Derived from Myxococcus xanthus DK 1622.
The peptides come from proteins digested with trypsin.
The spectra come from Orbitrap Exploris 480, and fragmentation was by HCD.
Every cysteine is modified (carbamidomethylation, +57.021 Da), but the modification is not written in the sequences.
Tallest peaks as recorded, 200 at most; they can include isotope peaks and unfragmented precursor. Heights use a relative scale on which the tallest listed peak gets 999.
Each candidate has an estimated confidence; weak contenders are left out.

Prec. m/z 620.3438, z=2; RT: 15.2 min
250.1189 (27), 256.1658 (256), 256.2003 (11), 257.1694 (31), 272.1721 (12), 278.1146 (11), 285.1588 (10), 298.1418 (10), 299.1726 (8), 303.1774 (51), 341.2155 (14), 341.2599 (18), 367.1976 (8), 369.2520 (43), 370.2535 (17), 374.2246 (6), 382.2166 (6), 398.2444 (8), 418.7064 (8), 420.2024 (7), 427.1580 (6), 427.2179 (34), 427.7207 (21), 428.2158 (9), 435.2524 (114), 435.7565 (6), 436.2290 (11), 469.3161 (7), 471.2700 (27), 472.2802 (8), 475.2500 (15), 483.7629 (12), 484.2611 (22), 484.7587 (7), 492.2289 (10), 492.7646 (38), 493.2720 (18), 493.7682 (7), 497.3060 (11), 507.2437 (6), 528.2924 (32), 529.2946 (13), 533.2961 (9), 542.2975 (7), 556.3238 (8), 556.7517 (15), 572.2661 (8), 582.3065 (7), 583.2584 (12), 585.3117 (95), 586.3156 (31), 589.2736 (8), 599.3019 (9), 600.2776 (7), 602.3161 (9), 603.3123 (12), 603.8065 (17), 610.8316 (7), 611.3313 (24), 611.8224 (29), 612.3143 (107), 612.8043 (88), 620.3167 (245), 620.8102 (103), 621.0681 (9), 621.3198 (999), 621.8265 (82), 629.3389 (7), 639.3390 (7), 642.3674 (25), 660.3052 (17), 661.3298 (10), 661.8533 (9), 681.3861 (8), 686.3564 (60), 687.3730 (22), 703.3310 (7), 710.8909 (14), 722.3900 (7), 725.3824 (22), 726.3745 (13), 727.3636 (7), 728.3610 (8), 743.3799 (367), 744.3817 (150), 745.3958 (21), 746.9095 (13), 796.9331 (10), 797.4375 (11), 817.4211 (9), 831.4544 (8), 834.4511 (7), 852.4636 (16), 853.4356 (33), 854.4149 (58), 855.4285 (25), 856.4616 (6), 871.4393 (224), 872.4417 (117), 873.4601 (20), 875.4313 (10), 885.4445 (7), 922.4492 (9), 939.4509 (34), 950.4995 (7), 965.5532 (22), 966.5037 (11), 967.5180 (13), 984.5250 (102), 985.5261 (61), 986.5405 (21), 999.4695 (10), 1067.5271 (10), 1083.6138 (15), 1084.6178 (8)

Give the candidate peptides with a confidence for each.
{"GVVLQGTGGPAQR": "secure, 99%"}

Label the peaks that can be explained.
256.1658 is b(3), 257.1694 is b(3) iso1, 299.1726 is int LQG, 303.1774 is y(2), 369.2520 is b(4), 370.2535 is b(4) iso1, 427.2179 is y(9)-H2O++, 427.7207 is y(9)-H2O++ iso1, 436.2290 is y(9)++, 469.3161 is a(5), 471.2700 is y(4), 483.7629 is y(10)-H2O++, 484.2611 is y(10)-NH3++, 484.7587 is y(10)-NH3++ iso1, 492.7646 is y(10)++, 497.3060 is b(5), 528.2924 is y(5), 529.2946 is y(5) iso1, 533.2961 is y(11)-H2O++, 542.2975 is y(11)++, 585.3117 is y(6), 586.3156 is y(6) iso1, 611.3313 is prec-H2O++, 611.8224 is prec-NH3++, 686.3564 is y(7), 725.3824 is y(8)-H2O, 743.3799 is y(8), 744.3817 is y(8) iso1, 853.4356 is y(9)-H2O, 854.4149 is y(9)-NH3, 871.4393 is y(9), 872.4417 is y(9) iso1, 966.5037 is y(10)-H2O, 984.5250 is y(10), 985.5261 is y(10) iso1

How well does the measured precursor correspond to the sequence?
Theory gives m/z 620.3438; the error is then -0.1 ppm.

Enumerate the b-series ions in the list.
b3, b4 and b5.